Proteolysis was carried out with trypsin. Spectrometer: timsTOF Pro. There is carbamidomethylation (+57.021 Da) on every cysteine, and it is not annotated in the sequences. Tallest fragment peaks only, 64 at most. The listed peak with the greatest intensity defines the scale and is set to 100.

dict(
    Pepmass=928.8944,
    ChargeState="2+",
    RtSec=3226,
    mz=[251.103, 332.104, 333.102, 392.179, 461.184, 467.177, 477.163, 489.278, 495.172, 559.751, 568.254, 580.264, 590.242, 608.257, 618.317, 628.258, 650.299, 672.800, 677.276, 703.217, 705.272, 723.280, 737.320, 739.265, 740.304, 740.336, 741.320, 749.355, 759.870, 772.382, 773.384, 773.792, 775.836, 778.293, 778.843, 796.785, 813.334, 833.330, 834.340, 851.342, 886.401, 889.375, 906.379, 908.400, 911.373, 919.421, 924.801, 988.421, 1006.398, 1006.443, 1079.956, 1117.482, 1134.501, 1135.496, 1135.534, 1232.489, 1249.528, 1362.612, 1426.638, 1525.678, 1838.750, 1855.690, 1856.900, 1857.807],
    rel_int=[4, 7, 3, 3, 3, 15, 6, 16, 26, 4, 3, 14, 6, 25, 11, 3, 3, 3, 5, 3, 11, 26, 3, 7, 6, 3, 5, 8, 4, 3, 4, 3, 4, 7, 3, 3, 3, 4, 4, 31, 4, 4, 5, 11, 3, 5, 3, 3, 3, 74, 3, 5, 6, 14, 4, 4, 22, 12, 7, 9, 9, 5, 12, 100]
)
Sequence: TDDYLDQPCMESINR - 99%
Chemical formula: C75H117N21O30S2
Theoretical neutral mass: 1855.7717 Da
Mass error: +1.4 ppm
Share of listed intensity explained: 56%
Protein: Rab GDP dissociation inhibitor (LOC113067954, A0A6P6MJN0)
Explained peaks:
- 489.278: y4+
- 618.317: y5+ +E
- 749.355: y6+ +M
- 1006.443: y8+ +PC
- 1134.501: y9+ +Q
- 1249.528: y10+ +D
- 1362.612: y11+ +L
- 1525.678: y12+ +Y
- 332.104: b3+ +TDD
- 495.172: b4+ +Y
- 608.257: b5+ +L
- 723.280: b6+ +D
- 851.342: b7+ +Q
- 988.421: y8-H2O+
- 1117.482: y9-NH3+
- 1232.489: y10-NH3+
- 672.800: y11-H2O++
- 477.163: b4-H2O+
- 590.242: b5-H2O+
- 705.272: b6-H2O+
- 833.330: b7-H2O+
- 467.177: a4+
- 580.264: a5+
- 392.179: internal DYL
- 834.340: b7-H2O+ M+1